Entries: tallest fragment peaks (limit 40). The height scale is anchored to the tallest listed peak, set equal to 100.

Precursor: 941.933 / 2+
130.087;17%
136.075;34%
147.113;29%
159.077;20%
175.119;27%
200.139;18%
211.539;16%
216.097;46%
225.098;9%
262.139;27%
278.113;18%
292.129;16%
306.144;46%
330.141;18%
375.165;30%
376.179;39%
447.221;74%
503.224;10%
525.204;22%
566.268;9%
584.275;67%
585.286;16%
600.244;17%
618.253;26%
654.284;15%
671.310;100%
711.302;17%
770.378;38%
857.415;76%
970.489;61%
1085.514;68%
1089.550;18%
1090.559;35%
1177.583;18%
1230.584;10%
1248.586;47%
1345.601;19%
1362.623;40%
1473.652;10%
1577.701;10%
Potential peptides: {"TGFSQNYDLSVSHANDK": "near certain"}
Mods: none | Elemental formula: C80H119N23O30 | Monoisotopic mass: 1881.8493 Da | Backbone bonds with an ion: 14 of 16 | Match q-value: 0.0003 | Stretches of unproven order: T1-G2, S4-Q5
Peak annotations:
ion	m/z
y_1-NH3	130.087
imm(Y)	136.075
y_1	147.113
b_2	159.077
SQ internal	216.097
SH internal	225.098
y_2	262.139
NY internal	278.113
GFS internal	292.129
b_3	306.144
SQN internal	330.141
b_4-H2O	375.165
y_3	376.179
y_4	447.221
b_5-H2O	503.224
y_5-H2O	566.268
y_5	584.275
b_6-NH3	618.253
y_6-NH3	654.284
y_6	671.310
y_7	770.378
y_8	857.415
y_9	970.489
y_10	1085.514
y_11-H2O	1230.584
y_11	1248.586
y_12-NH3	1345.601
y_12	1362.623
y_13-NH3	1473.652
y_14	1577.701

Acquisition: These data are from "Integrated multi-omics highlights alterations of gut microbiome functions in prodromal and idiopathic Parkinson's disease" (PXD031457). Conditions of this sample: organism: human gut metagenome; material: feces. The proteins were cleaved with trypsin. Spectra from Q Exactive HF.